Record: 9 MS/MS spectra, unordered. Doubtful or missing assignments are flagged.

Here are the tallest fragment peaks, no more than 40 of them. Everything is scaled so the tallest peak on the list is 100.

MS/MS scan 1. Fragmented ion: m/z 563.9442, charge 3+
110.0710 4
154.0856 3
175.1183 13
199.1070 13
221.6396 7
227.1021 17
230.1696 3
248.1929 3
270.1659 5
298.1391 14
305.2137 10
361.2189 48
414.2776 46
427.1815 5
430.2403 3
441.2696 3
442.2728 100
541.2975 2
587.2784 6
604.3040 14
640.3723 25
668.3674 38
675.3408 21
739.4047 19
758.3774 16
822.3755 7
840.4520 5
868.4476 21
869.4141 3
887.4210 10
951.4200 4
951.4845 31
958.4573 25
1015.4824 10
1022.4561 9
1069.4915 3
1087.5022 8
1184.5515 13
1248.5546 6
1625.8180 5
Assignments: 442.2728 b1+; 361.2189 y3+; 414.2776 a1+; 668.3674 b3+; 951.4845 b6-CH4SO+; 640.3723 a3+; 958.4573 y9-CH4SO+; 675.3408 y6+; 868.4476 b5+; 739.4047 b4+; 227.1021 internal-PE; 758.3774 y7-CH4SO+; 604.3040 y5+; 298.1391 internal-PEA; 1184.5515 y11-CH4SO+; 199.1070 internal-PE-CO; 175.1183 y1+; 887.4210 y8-CH4SO+; 305.2137 cleaved tag; 1015.4824 b6+; 1022.4561 y9+; 1087.5022 y10-CH4SO+; 822.3755 y7+; 221.6396 b1++; 1248.5546 y11+; 587.2784 y5-NH3+; 427.1815 internal-PEAE; 840.4520 a5+; 270.1659 b2++; 110.0710 imm. H; 951.4200 y8+
Assignment: [+304.2071]-HPEAEM[+15.9949]AQN[+0.9840]SVR
Est. probability: 0.98
Alternatives: none

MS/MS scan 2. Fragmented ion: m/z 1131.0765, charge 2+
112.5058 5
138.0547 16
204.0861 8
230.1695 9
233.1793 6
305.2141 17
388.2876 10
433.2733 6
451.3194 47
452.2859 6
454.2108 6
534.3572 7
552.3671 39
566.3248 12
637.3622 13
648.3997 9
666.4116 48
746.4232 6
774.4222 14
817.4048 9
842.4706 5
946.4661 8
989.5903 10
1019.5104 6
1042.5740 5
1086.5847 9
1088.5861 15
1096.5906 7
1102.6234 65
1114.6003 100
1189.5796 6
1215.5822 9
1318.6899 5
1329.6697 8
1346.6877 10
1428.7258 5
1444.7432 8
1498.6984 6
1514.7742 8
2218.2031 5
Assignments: 666.4116 y3+; 451.3194 y1+; 552.3671 y2+; 305.2141 cleaved tag; 774.4222 b4+; 637.3622 b3+; 566.3248 b2+; 1215.5822 b9-NH3+; 648.3997 y3-H2O+; 946.4661 b6+; 1444.7432 b11+; 534.3572 y2-H2O+; 452.2859 b1+; 746.4232 a4+; 1428.7258 y10+
Assignment: [+304.2071]-FNAHGDANTIVC[+45.9877]NTK[+304.2071] as its M+2 isotope
Est. probability: 0.80
Alternatives: [+304.2071]-FNAHGDANTIVC[+45.9877]N[+0.9840]TK[+304.2071] as its M+1 isotope (0.10)
The 1 Da shift has two readings: isotope or deamidation.

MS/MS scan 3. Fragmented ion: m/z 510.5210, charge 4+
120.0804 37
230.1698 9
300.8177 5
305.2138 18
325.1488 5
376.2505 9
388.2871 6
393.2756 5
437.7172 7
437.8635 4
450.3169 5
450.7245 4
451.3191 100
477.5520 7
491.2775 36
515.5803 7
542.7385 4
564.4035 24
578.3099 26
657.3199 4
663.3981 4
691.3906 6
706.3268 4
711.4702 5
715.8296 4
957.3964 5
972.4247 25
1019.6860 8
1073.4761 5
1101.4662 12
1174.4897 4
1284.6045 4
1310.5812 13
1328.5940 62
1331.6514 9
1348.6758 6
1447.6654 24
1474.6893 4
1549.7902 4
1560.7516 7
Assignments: 451.3191 y1+; 1328.5940 b9+; 120.0804 imm. F; 491.2775 b2+; 578.3099 b3+; 972.4247 b6+; 564.4035 y2+; 305.2138 cleaved tag; 1310.5812 b9-H2O+; 1101.4662 b7+; 376.2505 b1+; 1331.6514 y8-NH3+; 1348.6758 y8+; 691.3906 b4+; 711.4702 y3+; 1073.4761 a7+; 663.3981 a4+
Assignment: [+304.2071]-ADSLQDEINFLK[+304.2071] with a calcium ion in place of two protons (+37.947 Da); the site is not settled
Est. probability: 0.90
Alternatives: none

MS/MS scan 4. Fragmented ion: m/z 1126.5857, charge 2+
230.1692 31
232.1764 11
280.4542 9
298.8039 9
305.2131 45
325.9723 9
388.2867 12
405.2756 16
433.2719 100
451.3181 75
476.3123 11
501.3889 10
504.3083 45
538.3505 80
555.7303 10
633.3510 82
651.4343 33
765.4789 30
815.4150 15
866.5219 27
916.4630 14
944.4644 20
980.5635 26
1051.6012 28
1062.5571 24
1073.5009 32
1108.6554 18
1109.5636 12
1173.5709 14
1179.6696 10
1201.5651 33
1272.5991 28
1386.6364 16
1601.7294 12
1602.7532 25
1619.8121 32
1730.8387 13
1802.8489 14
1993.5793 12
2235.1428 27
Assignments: 433.2719 b1+; 633.3510 b3+; 538.3505 y2+; 451.3181 y1+; 305.2131 cleaved tag; 504.3083 b2+; 651.4343 y3+; 1201.5651 b8+; 1619.8121 y12+; 1073.5009 b7+; 765.4789 y4+; 1051.6012 y7+; 1272.5991 b9+; 866.5219 y5+; 980.5635 y6+; 944.4644 b6+; 405.2756 a1+; 1386.6364 b10+; 815.4150 b5+; 916.4630 a6+; 1173.5709 a8+; 1802.8489 y14-NH3+; 1730.8387 y13-H2O+; 1601.7294 b12+; 476.3123 a2+; 1179.6696 y8+
Assignment: [+304.2071]-QAEE[-18.0106]AEEQANTNLSK[+304.2071]
Est. probability: 0.80
Alternatives: none

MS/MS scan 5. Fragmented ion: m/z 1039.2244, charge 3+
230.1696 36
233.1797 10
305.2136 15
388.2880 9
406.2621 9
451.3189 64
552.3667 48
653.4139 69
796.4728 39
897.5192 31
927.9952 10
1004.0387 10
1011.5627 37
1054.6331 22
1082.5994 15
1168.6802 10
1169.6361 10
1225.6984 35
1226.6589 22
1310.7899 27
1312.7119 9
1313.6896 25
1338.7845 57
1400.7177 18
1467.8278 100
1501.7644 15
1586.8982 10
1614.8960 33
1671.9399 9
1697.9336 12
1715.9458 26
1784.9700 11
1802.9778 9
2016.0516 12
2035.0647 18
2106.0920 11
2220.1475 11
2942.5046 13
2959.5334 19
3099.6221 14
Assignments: 1467.8278 b8+; 653.4139 y3+; 451.3189 y1+; 1338.7845 b7+; 552.3667 y2+; 796.4728 y4+; 1011.5627 y6+; 1225.6984 b6+; 1614.8960 b9+; 897.5192 y5+; 1310.7899 a7+; 1715.9458 b10+; 1313.6896 y10+; 1226.6589 y9+; 1054.6331 b4+; 1400.7177 y11+; 305.2136 cleaved tag; 1501.7644 y12+; 1082.5994 y7+; 1697.9336 b10-H2O+; 2016.0516 b14-H2O+; 1784.9700 b11-H2O+; 1168.6802 b5+; 1169.6361 y8+; 1586.8982 a9+; 1802.9778 b11+; 406.2621 b1+
Assignment: [+304.2071]-TK[+304.2071]SENGLEFTSSGSANTE[+14.0157]TTK[+304.2071]
Est. probability: 0.90
Alternatives: none

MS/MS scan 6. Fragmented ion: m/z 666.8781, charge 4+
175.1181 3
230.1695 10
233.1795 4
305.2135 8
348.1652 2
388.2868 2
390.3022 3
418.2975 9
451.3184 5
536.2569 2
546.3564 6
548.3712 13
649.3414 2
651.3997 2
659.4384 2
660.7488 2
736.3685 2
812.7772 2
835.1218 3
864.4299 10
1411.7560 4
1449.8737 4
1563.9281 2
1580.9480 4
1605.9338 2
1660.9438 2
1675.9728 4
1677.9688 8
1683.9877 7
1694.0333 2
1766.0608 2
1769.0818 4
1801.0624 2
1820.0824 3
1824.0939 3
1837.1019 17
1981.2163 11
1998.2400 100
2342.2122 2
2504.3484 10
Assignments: 864.4299 y7+; 418.2975 b1+; 305.2135 cleaved tag; 1411.7560 y9+; 390.3022 a1+; 175.1181 y1+; 536.2569 y4+; 1801.0624 b8+; 348.1652 y2-NH3+; 649.3414 y5+; 736.3685 y6+
Assignment: [+304.2071]-LK[+304.2071]NSSDK[+304.2071]DQSLGNW[+3.9949]R
Est. probability: 0.40
Alternatives: none

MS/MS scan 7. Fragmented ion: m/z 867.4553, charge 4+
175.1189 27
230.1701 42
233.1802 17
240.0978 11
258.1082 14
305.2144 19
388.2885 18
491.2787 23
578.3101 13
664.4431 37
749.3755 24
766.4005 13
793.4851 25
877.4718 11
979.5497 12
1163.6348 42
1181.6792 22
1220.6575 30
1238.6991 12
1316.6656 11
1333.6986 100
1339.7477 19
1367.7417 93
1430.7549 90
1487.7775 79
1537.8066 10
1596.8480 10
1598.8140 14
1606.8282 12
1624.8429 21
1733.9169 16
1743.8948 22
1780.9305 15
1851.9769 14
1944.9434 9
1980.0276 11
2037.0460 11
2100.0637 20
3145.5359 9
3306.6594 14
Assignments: 1333.6986 y10+; 1367.7417 b8+; 1430.7549 y11+; 1487.7775 y12+; 1163.6348 y8+; 664.4431 y3+; 1220.6575 y9+; 175.1189 y1+; 793.4851 y4+; 749.3755 b5+; 491.2787 b2+; 1743.8948 y15+; 1181.6792 b6+; 1624.8429 b11+; 2100.0637 y19+; 305.2144 cleaved tag; 1339.7477 a8+; 1780.9305 b13+; 1851.9769 b14+; 1598.8140 y13-NH3+; 258.1082 internal-P[+15.9949]GS; 578.3101 b3+; 1606.8282 b11-H2O+; 979.5497 y6+; 1238.6991 b7+; 1316.6656 y10-NH3+; 1980.0276 b15+; 240.0978 internal-P[+15.9949]GS-H2O; 2037.0460 b16+; 1537.8066 b10+; 1596.8480 a11+
Assignment: [+304.2071]-GESGNK[+304.2071]GEP[+15.9949]GSVGAQGPP[+15.9949]GPSGEEGK[+304.2071]R
Est. probability: 0.75
Alternatives: none

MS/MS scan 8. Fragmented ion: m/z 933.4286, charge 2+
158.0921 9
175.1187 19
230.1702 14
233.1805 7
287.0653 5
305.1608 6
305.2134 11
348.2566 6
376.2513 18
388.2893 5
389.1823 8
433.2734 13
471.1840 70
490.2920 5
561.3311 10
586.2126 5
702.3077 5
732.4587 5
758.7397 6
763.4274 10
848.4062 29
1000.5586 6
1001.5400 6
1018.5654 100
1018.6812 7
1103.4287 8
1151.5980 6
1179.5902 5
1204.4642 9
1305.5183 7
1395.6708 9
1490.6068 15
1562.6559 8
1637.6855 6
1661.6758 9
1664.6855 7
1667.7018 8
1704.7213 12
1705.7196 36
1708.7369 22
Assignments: 471.1840 y3+; 175.1187 y1+; 376.2513 b1+; 1490.6068 y13+; 433.2734 b2+; 305.2134 cleaved tag; 561.3311 b3+; 763.4274 b5+; 158.0921 y1-NH3+; 1395.6708 b11+; 1103.4287 y9+; 1305.5183 y11+; 305.1608 y2-NH3+; 1151.5980 a9+; 348.2566 a1+; 586.2126 y4+; 1179.5902 b9+
Assignment: [+304.2071]-AGQTTYN[-17.0265]GVTDC[+45.9877]FR
Est. probability: 0.35
Alternatives: none

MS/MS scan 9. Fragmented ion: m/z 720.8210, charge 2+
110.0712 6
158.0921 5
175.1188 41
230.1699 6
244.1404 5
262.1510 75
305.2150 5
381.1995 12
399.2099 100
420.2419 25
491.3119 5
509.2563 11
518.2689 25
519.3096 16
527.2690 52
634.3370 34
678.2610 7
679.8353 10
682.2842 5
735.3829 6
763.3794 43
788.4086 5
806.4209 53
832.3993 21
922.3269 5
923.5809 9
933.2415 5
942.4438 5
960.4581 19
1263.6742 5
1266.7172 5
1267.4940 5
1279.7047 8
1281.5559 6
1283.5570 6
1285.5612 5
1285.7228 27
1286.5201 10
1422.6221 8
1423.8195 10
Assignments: 399.2099 y3+; 262.1510 y2+; 527.2690 y4+; 763.3794 b4+; 175.1188 y1+; 634.3370 b3+; 420.2419 b1+; 519.3096 b2+; 381.1995 y3-H2O+; 509.2563 y4-H2O+; 110.0712 imm. H; 735.3829 a4+; 305.2150 cleaved tag; 491.3119 a2+; 158.0921 y1-NH3+; 244.1404 y2-H2O+
Assignment: [+304.2071]-DVDEC[+45.9877]QHSR as its M+2 isotope
Est. probability: 0.85
Alternatives: none

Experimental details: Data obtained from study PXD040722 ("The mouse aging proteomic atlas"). Species: Mus musculus. The proteins had been digested by trypsin. Data acquired on Orbitrap Fusion Lumos.